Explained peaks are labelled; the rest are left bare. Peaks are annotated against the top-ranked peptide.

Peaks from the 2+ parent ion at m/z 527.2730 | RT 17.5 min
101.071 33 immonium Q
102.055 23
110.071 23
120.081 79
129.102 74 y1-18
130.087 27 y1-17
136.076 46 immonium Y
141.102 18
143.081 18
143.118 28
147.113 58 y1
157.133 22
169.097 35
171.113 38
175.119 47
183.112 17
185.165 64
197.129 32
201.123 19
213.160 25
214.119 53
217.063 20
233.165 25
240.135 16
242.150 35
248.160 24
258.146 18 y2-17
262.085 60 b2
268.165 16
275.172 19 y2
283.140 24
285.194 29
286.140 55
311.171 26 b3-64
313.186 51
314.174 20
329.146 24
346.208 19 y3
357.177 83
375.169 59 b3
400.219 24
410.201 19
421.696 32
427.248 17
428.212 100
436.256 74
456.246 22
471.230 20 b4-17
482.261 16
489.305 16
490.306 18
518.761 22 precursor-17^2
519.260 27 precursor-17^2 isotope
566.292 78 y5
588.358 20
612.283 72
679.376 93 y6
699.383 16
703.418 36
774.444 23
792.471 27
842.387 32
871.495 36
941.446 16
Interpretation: M[Oxidation]NILGYAQK (0.99)
Molecular formula: C46H76N12O14S | Share of listed intensity explained: 30% | Bond coverage: 6 of 8 | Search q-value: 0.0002 | Protein: PTS system, N-acetylglucosamine-specific IIABC component (VC_0995, Q9KTA8) | Observed mass: 1052.531 Da

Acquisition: The sample was taken from Vibrio cholerae O1 biovar El Tor str. N16961. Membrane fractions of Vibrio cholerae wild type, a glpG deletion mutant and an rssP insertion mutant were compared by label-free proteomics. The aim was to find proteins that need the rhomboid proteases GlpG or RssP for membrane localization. Sample details: strain: N16961; material: membrane fraction; fraction: gel band 10. Enzymatic digestion was performed using trypsin. Instrument of acquisition: Orbitrap Fusion Lumos.